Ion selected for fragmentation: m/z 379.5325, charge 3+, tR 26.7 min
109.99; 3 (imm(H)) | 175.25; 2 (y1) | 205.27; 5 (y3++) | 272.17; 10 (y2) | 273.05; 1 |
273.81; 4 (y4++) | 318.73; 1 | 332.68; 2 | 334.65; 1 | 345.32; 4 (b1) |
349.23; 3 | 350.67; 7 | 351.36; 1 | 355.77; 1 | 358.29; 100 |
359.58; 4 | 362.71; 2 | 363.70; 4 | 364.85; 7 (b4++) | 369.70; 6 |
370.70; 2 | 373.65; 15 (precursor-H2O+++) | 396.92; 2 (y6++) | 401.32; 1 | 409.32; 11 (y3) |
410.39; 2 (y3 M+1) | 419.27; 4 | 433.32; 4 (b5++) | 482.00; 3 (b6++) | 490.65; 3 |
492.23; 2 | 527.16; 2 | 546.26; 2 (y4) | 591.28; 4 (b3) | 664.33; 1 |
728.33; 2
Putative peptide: [TMT6plex]-DM[Oxidation]VHHPR 0.99
Modified residues: a TMT 6/10/11-plex tag on the N-terminus and oxidation on M2 | Share of listed intensity explained: 35%

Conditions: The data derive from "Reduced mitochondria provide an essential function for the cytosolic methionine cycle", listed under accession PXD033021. Species sampled: Paratrimastix pyriformis. The sample: material: cells; tmt channels: differential centrifugation subcellular fractions (LOPIT). The peptides result from digestion with trypsin. Instrument used: Orbitrap Fusion. Fragmentation used: CID. MS2 resolution: low (0.5 m/z tolerance).